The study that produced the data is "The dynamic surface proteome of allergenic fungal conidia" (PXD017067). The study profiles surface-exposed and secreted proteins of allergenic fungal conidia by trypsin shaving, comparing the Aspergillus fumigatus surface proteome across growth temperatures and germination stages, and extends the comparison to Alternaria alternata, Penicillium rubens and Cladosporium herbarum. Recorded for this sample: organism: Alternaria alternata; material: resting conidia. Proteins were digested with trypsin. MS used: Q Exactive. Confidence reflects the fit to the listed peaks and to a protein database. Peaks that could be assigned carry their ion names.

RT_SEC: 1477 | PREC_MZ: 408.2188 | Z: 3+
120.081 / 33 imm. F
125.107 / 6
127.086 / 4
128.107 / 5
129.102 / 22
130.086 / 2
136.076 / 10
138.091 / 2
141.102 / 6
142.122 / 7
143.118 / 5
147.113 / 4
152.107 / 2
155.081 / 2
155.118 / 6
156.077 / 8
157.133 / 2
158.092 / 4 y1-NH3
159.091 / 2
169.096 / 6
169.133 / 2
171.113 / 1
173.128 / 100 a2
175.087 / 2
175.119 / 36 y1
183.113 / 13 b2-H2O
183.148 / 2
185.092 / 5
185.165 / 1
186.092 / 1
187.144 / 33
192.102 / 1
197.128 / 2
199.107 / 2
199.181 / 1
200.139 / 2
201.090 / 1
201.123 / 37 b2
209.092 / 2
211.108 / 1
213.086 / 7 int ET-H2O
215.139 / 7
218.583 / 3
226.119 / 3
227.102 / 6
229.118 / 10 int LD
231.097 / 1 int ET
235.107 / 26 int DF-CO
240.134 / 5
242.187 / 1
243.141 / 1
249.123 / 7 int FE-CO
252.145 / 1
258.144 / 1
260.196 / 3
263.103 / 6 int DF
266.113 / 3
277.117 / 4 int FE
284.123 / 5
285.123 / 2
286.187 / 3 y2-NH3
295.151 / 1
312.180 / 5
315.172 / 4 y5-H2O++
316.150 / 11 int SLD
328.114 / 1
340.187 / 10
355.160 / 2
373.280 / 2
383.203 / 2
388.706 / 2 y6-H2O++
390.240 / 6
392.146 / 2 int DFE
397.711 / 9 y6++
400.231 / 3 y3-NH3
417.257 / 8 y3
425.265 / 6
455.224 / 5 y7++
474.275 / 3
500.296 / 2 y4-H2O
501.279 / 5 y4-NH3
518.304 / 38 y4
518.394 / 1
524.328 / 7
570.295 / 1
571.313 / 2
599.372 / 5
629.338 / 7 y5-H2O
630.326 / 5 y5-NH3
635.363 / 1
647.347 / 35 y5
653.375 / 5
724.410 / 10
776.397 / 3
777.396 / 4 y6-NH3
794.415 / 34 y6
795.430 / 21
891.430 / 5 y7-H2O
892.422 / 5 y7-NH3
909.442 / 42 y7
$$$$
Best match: LSLDFETNKR (confidence 99%)
Modified residues: none; Molecular formula: C53H87N15O18; Monoisotopic mass: 1221.6354 Da; Mass error: -0.6 ppm; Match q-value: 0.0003; Source protein: Ribosomal protein S17e (AA0117_g1326, A0A177DY93)